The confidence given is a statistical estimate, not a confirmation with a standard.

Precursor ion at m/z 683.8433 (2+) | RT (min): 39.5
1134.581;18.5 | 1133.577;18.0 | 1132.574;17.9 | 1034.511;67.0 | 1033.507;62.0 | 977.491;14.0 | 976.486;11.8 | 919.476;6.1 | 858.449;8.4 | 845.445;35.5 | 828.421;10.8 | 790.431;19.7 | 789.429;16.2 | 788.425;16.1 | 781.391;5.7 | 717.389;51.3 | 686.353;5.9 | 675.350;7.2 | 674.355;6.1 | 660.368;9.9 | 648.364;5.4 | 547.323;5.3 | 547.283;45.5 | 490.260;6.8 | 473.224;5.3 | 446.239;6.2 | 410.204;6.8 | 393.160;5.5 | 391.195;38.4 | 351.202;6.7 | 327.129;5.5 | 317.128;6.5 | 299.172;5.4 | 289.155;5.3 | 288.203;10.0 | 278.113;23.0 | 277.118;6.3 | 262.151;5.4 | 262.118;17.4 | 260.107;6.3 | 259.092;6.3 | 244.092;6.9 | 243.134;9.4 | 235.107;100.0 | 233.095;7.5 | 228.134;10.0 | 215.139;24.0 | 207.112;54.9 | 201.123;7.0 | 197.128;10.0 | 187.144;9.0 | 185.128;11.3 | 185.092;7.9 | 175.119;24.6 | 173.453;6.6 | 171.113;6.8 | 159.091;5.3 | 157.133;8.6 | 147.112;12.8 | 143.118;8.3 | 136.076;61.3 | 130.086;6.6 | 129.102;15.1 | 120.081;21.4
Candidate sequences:
1. YAVGMQGIGVSER: 0.99
Chemical formula: C58H95N17O19S
Precursor error: +0.7 ppm
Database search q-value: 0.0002
Order taken from the database: Y1-A2, S11-E12
Assignments: 235.11 is b2 | 1034.51 is y10 isotope | 1033.51 is y10 | 136.08 is imm(Y) | 207.11 is a2 | 717.39 is y7 | 547.28 is y5 | 391.20 is b4 | 845.45 is y8 | 175.12 is y1 | 1134.58 is y11 2nd isotope | 1133.58 is y11 isotope | 1132.57 is y11 | 977.49 is b10 isotope | 976.49 is b10 | 828.42 is y8-NH3 | 228.13 is int. AVG | 660.37 is y6 | 143.12 is int. AV-CO | 171.11 is int. AV | 490.26 is y4 | 317.13 is int. GMQ | 260.11 is int. MQ | 299.17 is int. QGI

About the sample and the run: Enzyme: trypsin. Mass spectrometer: Orbitrap Fusion. Fragmentation method: HCD.